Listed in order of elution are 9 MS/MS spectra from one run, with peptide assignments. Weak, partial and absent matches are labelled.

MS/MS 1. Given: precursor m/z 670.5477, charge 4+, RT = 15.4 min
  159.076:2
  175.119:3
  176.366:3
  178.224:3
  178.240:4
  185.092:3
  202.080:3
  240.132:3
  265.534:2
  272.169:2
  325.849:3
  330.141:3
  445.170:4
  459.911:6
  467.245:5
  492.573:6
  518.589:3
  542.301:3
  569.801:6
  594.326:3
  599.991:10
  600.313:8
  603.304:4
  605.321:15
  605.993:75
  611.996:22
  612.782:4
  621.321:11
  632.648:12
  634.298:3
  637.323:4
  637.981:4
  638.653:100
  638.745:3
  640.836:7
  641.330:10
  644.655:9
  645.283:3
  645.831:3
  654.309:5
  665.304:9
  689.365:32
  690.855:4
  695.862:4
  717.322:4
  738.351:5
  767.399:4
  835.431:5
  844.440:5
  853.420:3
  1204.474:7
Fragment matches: 654.309 is y12²⁺, 738.351 is y14²⁺, 492.573 is y14³⁺, 202.080 is b3, 330.141 is b4, 445.170 is b5, 717.322 is b8, 1204.474 is b12, 767.399 is y8-H3PO4, 569.801 is y11-H3PO4²⁺, 605.321 is y12-H3PO4²⁺, 640.836 is y13-H3PO4²⁺, 689.365 is y14-H3PO4²⁺
Leading candidate: SGGQDKGSQEDDPAASQRPPSNS(+79.97)GVK
Confidence: tentative
Other candidates: SGGQDKGSQEDDPAASQRPPS(+79.97)NSGVK, doubtful; SGGQDKGSQEDDPAAS(+79.97)QRPPSNSGVK, doubtful
From protein: Transcription factor 20 (Tcf20, Q9EPQ8)
Measured neutral mass: 2678.162 Da

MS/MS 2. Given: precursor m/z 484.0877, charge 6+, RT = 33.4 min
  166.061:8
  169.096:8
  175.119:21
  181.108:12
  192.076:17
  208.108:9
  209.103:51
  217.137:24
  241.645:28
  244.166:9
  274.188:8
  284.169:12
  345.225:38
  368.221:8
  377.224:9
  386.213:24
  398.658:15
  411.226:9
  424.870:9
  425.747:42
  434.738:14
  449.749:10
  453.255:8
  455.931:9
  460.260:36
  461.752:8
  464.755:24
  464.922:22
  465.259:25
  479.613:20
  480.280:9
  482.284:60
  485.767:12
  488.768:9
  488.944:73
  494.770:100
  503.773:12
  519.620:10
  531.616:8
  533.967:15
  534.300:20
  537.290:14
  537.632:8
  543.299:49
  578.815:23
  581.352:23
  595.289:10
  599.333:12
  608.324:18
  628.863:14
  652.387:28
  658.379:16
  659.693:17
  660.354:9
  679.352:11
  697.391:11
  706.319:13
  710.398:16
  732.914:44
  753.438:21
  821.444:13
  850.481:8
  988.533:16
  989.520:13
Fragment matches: 175.119 is y1, 274.188 is y2, 345.225 is y3, 482.284 is y4, 241.645 is y4²⁺, 581.352 is y5, 652.387 is y6, 753.438 is y7, 377.224 is y7²⁺, 850.481 is y8, 425.747 is y8²⁺, 284.169 is y8³⁺, 424.870 is y12³⁺, 209.103 is b2, 608.324 is b6, 679.352 is b7, 732.914 is b14²⁺, 488.944 is b14³⁺, 543.299 is b15³⁺, 599.333 is b17³⁺, 465.259 is y4-NH3, 368.221 is y7-H2O²⁺, 460.260 is y9-H3PO4²⁺, 503.773 is y10-H3PO4²⁺, 181.108 is a2, 169.096 is internal PA, 658.379 is internal PIRPGH
Leading candidate: AHSAQIAKPIRPGHYPASS(+79.97)PTAVHAVR
Confidence: fairly confident
Other candidates: AHSAQIAKPIRPGHY(+79.97)PASSPTAVHAVR, doubtful
Precursor error: +2.0 ppm
Measured neutral mass: 2898.483 Da

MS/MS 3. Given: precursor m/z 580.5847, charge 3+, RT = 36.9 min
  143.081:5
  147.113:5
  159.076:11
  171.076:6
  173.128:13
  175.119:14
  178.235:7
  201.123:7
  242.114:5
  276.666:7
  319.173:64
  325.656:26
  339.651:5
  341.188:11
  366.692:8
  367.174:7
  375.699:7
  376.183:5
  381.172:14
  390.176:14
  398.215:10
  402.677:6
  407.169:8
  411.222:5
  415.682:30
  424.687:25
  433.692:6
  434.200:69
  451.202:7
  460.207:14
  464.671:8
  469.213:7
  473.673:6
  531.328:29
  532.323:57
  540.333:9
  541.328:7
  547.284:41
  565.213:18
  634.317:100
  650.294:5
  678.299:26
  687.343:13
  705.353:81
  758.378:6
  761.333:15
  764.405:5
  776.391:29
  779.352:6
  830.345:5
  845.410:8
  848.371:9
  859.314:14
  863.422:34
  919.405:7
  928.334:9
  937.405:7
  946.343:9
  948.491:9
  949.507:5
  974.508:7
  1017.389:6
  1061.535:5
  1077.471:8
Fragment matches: 175.119 is y1, 319.173 is y3, 434.200 is y4, 547.284 is y5, 634.317 is y6, 705.353 is y7, 776.391 is y8, 863.422 is y9, 687.343 is y7-H2O, 758.378 is y8-H2O, 845.410 is y9-H2O, 398.215 is b4-H3PO4, 565.213 is b5-H3PO4, 678.299 is b6-H3PO4, 339.651 is b6-H3PO4²⁺, 779.352 is b7-H3PO4, 859.314 is b7-H2O, 390.176 is b7-H3PO4²⁺, 946.343 is b8-H2O, 433.692 is b8-H3PO4²⁺, 473.673 is b8-H2O²⁺, 1017.389 is b9-H2O, 469.213 is b9-H3PO4²⁺, 143.081 is internal AA, 159.076 is internal SA, 173.128 is internal SI-CO, 201.123 is internal SI
Leading candidate: S(+79.97)RTAS(+79.97)LTSAASIDGSR
Confidence: tentative
Other candidates: SRT(+79.97)AS(+79.97)LTSAASIDGSR, tentative
From protein: Protein NDRG2 (Ndrg2, Q9QYG0)
Measured neutral mass: 1738.732 Da

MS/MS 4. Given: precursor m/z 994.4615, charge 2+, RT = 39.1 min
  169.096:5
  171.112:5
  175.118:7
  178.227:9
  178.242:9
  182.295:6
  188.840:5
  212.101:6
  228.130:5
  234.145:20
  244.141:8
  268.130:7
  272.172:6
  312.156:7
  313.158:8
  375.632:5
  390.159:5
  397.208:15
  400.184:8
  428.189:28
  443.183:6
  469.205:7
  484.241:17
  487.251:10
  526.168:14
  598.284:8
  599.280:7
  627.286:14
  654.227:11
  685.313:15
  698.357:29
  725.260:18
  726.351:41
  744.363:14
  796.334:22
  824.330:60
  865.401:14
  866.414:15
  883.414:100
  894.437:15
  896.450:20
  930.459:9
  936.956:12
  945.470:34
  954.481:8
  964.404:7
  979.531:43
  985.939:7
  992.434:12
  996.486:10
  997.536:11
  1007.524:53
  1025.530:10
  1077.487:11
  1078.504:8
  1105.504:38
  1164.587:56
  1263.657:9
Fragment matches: 234.145 is y2, 397.208 is y3, 484.241 is y4, 598.284 is y5, 685.313 is y6, 883.414 is y8, 1164.587 is y11, 1263.657 is y12, 244.141 is b2, 526.168 is b4, 654.227 is b5, 725.260 is b6, 824.330 is b7, 1105.504 is b10, 865.401 is y8-H2O, 313.158 is b3-H3PO4, 428.189 is b4-H3PO4, 627.286 is b6-H3PO4, 726.351 is b7-H3PO4, 894.437 is b9-H3PO4, 1007.524 is b10-H3PO4, 796.334 is a7, 945.470 is parent-H3PO4²⁺, 985.939 is parent-NH3²⁺, 169.096 is internal PA, 171.112 is internal AV, 390.159 is internal TSNS, 400.184 is internal PTSN
Leading candidate: RSS(+79.97)DQAVPAIPTSNSYSK
Confidence: leaning
Other candidates: RS(+79.97)SDQAVPAIPTSNSYSK, doubtful
From protein: Serine/threonine-protein kinase MARK2 (Mark2, Q05512)
Measured neutral mass: 1986.908 Da

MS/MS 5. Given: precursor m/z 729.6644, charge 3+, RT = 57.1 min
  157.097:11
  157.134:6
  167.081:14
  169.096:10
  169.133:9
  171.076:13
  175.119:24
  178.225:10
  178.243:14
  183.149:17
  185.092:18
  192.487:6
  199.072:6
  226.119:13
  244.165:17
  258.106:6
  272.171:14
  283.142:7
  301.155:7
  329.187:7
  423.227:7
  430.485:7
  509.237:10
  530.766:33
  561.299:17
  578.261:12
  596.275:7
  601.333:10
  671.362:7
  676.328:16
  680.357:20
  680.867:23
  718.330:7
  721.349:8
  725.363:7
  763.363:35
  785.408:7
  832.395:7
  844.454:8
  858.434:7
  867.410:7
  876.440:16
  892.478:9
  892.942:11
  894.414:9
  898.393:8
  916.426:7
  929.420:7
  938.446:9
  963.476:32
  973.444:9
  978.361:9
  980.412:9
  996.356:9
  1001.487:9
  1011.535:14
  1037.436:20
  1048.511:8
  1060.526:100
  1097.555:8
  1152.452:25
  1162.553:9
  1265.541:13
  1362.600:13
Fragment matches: 175.119 is y1, 272.171 is y2, 561.299 is y5, 676.328 is y6, 763.363 is y7, 876.440 is y8, 963.476 is y9, 1060.526 is y10, 530.766 is y10²⁺, 858.434 is y8-H2O, 996.356 is b10-H2O
Leading candidate: QGTGS(+79.97)LSESSIPSISDTSTPR
Confidence: doubtful
Other candidates: QGTGSLS(+79.97)ESSIPSISDTSTPR, doubtful; QGT(+79.97)GSLSESSIPSISDTSTPR, doubtful; QGTGSLSES(+79.97)SIPSISDTSTPR, doubtful
From protein: Voltage-dependent R-type calcium channel subunit alpha-1E (Cacna1e, Q61290)
Measured neutral mass: 2185.971 Da

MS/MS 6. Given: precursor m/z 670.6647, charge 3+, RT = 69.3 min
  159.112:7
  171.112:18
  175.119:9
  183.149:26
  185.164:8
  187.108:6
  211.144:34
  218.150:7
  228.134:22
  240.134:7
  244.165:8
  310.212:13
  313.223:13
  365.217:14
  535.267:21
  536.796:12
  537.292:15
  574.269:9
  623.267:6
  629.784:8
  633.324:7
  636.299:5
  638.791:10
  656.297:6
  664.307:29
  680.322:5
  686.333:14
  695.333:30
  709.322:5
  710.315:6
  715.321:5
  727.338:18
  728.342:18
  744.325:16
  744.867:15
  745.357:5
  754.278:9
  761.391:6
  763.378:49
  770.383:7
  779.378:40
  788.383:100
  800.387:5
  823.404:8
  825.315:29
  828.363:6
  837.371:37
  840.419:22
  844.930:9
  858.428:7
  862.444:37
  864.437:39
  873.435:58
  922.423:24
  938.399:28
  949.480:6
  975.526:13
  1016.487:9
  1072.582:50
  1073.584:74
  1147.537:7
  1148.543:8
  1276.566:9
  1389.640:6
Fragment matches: 175.119 is y1, 535.267 is y4, 664.307 is y5, 763.378 is y6, 862.444 is y7, 975.526 is y8, 1072.582 is y9, 536.796 is y9²⁺, 754.278 is b6, 825.315 is b7, 938.399 is b8, 1148.543 is b10, 240.134 is b2-NH3, 656.297 is b6-H3PO4, 727.338 is b7-H3PO4, 840.419 is b8-H3PO4, 310.212 is internal PLV, 537.292 is y9²⁺+i
Leading candidate: KQDS(+79.97)SQAIPLVVESC(+57.02)IR
Confidence: tentative
Other candidates: KQDSS(+79.97)QAIPLVVESC(+57.02)IR, doubtful
From protein: SLIT-ROBO Rho GTPase-activating protein 2 (Srgap2, Q91Z67)
Measured neutral mass: 2008.972 Da

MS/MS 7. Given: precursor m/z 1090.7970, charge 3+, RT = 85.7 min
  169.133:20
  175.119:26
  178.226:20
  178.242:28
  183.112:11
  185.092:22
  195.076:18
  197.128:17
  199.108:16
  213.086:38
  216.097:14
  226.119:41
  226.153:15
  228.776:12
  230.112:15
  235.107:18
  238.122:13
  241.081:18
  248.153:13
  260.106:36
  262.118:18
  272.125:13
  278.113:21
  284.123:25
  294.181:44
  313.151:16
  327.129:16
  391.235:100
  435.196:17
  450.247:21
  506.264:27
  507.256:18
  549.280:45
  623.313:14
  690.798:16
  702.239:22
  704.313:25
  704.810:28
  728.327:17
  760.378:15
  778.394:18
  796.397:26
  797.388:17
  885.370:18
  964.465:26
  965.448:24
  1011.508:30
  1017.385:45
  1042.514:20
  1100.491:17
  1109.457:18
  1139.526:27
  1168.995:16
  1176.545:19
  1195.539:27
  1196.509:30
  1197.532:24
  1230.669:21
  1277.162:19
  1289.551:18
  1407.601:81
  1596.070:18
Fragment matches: 294.181 is y2, 391.235 is y3, 506.264 is y4, 964.465 is y8, 1195.539 is y10, 1407.601 is y12, 704.313 is y12²⁺, 260.106 is b2, 1109.457 is b9, 796.397 is b7-H3PO4, 1011.508 is b9-H3PO4, 284.123 is internal PDA, 702.239 is internal PDAC(+57.02)EE, 704.810 is y12²⁺+i
Leading candidate: MQES(+79.97)PKLSQQSYNFDPDAC(+57.02)EESLDPFK
Confidence: leaning
Other candidates: MQESPKLS(+79.97)QQSYNFDPDAC(+57.02)EESLDPFK, doubtful
From protein: Transforming acidic coiled-coil-containing protein 2 (Tacc2, Q9JJG0)
Measured neutral mass: 3269.369 Da

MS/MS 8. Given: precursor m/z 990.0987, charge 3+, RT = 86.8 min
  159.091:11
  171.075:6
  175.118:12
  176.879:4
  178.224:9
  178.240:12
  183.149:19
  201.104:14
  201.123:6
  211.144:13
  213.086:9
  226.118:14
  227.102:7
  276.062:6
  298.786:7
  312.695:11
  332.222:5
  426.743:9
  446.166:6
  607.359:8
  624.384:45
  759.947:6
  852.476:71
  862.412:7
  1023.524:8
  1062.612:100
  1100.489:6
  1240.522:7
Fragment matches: 175.118 is y1, 624.384 is y6, 312.695 is y6²⁺, 852.476 is y8, 426.743 is y8²⁺, 1062.612 is y10, 446.166 is b4, 607.359 is y6-NH3, 183.149 is internal PL-CO, 211.144 is internal PL, 159.091 is imm. W
Leading candidate: GSWDSQQDGSGYES(+79.97)DGAVPLPMPGPVVR
Confidence: doubtful
Other candidates: GSWDS(+79.97)QQDGSGYESDGAVPLPMPGPVVR, doubtful; GSWDSQQDGS(+79.97)GYESDGAVPLPMPGPVVR, doubtful; GSWDSQQDGSGY(+79.97)ESDGAVPLPMPGPVVR, doubtful
Measured neutral mass: 2967.274 Da

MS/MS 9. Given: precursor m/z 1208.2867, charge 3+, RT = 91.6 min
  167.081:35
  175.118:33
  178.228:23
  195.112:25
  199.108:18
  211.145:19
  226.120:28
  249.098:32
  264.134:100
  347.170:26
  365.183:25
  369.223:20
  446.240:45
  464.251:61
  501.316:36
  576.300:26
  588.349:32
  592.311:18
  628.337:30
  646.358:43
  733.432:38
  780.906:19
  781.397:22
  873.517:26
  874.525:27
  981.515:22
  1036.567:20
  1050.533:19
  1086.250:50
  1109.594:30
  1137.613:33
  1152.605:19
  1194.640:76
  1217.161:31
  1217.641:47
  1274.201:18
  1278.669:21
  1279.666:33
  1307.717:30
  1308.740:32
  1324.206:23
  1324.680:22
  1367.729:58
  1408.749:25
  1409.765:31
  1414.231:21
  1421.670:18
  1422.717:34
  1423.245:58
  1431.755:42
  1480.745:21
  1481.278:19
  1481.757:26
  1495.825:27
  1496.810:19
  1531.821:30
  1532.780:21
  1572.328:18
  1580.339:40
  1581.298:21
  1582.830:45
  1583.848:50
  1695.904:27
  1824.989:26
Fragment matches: 175.118 is y1, 501.316 is y4, 588.349 is y5, 873.517 is y8, 1036.567 is y9, 1137.613 is y10, 1194.640 is y11, 1307.717 is y12, 1408.749 is y13, 1495.825 is y14, 1582.830 is y15, 1695.904 is y16, 464.251 is b5-H2O, 874.525 is y8+i
Leading candidate: VTSPPTVQSTISSS(+79.97)PIHQLSSTIGTYATLSPTKR
Confidence: doubtful
Other candidates: VTS(+79.97)PPTVQSTISSSPIHQLSSTIGTYATLSPTKR, doubtful; VTSPPTVQSTISS(+79.97)SPIHQLSSTIGTYATLSPTKR, doubtful; VTSPPTVQSTIS(+79.97)SSPIHQLSSTIGTYATLSPTKR, doubtful
Measured neutral mass: 3621.838 Da

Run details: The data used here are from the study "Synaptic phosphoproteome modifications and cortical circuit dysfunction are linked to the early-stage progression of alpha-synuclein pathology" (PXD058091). In terms of species, the sample is from Mus musculus. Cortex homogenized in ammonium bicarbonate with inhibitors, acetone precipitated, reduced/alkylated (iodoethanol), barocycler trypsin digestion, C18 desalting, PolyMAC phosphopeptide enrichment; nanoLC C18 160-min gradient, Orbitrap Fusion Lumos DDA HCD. Proteins were subjected to digestion with trypsin. The spectra come from Orbitrap Fusion Lumos, and fragmentation was by HCD.